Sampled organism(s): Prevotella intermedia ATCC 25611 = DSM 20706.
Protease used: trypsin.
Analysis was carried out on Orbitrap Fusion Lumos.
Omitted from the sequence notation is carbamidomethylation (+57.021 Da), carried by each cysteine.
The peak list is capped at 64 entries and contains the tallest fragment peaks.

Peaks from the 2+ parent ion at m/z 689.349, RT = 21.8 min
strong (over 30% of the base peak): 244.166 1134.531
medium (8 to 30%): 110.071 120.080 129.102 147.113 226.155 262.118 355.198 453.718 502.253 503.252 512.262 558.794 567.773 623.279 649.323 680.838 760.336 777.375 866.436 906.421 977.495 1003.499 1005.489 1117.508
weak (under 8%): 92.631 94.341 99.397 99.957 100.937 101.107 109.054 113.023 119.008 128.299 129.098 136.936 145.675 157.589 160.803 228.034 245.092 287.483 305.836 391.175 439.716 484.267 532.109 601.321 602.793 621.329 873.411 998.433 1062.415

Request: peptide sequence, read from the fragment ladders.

The 2+ precursor at m/z 689.349 corresponds to a neutral mass of 1376.683 Da.

With water plus a proton (19.018) as the starting point, the y ladder from the C-terminus reads:
y1 147.113: +128.095 = K
y2 244.166: +97.053 = P
y? 601.321: +357.155 = a gap (residues unknown)
y? 866.436: +265.115 = a mass that would fit H + Q
y? 1003.499: +137.063 = H
Final y -> MH+: 374.19 = a gap (residues unknown)

Reading from the N-terminal end, the b series starts at a proton (1.007):
b2 262.118: +261.111 = a mass that would fit F + N
b4 512.262: +250.144 = a mass that would fit H + L/I
b5 649.323: +137.061 = H
b6 777.375: +128.052 = Q
b7 906.421: +129.046 = E
b8 1005.489: +99.068 = V
b9 1134.531: +129.042 = E
The gap from the last b ion to the whole peptide (MH+, less water) is 225.15, which corresponds to a mass that would fit K + P

b 262.118 plus y 1003.499 differs from the neutral mass plus two protons by 113.08 = L/I

These steps get as far as {261.111}LHHQEVEPK, leaving the gaps open. Read L as L or I.

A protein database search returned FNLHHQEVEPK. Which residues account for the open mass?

FN accounts for the 261.111 gap (calc. 261.111).
Calculated mass 1376.684 Da; observed 1376.683 Da.

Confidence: 0.99
Peak labels: 101.11 -> imm K | 110.07 -> imm H | 120.08 -> imm F | 129.10 -> y1-H2O | 147.11 -> y1 | 226.16 -> y2-H2O | 244.17 -> y2 | 245.09 -> b2-NH3 | 262.12 -> b2 | 355.20 -> y3-H2O | 453.72 -> b7++ | 484.27 -> a4 | 502.25 -> y8++ | 503.25 -> b8++ | 512.26 -> b4 | 558.79 -> y9++ | 567.77 -> b9++ | 601.32 -> y5 | 621.33 -> a5 | 649.32 -> b5 | 680.84 -> prec-NH3++ | 777.38 -> b6 | 866.44 -> y7 | 906.42 -> b7 | 977.50 -> a8 | 1003.50 -> y8 | 1005.49 -> b8 | 1117.51 -> b9-NH3 | 1134.53 -> b9